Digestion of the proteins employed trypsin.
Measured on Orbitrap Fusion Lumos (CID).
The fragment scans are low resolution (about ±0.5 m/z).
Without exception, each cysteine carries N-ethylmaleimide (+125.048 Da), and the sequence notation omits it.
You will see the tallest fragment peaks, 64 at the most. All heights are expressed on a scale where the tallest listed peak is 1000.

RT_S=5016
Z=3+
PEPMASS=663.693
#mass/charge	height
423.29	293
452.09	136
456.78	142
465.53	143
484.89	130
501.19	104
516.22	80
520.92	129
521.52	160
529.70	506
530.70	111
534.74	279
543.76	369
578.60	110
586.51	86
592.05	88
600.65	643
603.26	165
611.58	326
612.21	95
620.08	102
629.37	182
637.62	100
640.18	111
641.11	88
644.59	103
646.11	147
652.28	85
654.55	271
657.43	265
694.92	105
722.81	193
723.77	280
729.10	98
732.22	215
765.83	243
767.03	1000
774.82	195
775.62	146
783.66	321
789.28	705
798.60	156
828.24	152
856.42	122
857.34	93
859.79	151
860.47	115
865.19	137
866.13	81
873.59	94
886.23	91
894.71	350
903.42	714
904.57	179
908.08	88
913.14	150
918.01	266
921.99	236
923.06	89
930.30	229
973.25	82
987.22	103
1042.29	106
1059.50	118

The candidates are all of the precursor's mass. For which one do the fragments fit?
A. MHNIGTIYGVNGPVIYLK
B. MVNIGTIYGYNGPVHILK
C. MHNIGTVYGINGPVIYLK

A fits best. Matched ions (b and y): 19 for A, 4 for B and 13 for C.

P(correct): 0.99
Fragment matches: 423.29 is y3; 732.22 is y6; 789.28 is y7; 903.42 is y8; 1059.50 is y10; 611.58 is y11(2+); 767.03 is b7; 930.30 is b8; 987.22 is b9; 543.76 is b10(2+); 600.65 is b11(2+); 629.37 is b12(2+); 783.66 is b15(2+); 921.99 is b17(2+); 904.57 is y8 13C